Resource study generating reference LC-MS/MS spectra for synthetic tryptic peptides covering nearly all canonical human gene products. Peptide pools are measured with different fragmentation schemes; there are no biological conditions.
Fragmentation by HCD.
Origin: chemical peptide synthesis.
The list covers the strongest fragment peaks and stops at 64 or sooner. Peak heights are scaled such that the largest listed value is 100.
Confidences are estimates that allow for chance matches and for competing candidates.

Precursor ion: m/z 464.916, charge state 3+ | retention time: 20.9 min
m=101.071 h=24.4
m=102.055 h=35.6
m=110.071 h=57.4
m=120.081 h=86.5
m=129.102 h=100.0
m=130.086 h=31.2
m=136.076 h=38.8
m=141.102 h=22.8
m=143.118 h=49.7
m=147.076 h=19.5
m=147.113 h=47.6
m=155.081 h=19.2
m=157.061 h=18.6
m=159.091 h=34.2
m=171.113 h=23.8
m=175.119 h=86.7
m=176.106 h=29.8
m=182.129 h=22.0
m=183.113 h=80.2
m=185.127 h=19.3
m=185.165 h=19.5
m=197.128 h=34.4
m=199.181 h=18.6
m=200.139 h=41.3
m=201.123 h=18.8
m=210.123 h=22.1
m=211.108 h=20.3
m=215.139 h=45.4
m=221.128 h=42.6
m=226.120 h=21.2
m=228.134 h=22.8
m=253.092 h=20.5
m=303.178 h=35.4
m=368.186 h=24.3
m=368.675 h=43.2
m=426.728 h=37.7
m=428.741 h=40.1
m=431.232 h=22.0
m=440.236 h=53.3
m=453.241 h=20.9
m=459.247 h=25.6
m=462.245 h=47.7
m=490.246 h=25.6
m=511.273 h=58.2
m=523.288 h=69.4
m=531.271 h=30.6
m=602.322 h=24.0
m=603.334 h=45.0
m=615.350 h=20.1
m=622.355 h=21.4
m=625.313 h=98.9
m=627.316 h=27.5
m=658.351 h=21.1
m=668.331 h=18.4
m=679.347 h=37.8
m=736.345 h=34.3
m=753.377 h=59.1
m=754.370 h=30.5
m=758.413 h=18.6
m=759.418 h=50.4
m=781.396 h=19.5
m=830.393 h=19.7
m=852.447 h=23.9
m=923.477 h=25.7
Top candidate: QVEIAVQNAHQR (confident, 99%)
Calculated mass: 1391.7270 Da
Share of listed intensity explained: 46%
Bonds covered: 9 of 11
Order not fixed by the main ion series: Q1-V2, E3-I4
Fragment annotation: a1 101.071, imm. E 102.055, imm. H 110.071, internal AV-CO 143.118, internal AV 171.113, y1 175.119, internal IA 185.127, a2 200.139, b2-H2O 210.123, b2-NH3 211.108, b2 228.134, y2 303.178, y6-NH3++ 368.675, y7++ 426.728, y3 440.236, b4-NH3 453.241, parent-NH3+++ 459.247, y8++ 462.245, y4 511.273, b5-H2O 523.288, b6-H2O 622.355, y5 625.313, y6-NH3 736.345, y6 753.377, y7 852.447, y8 923.477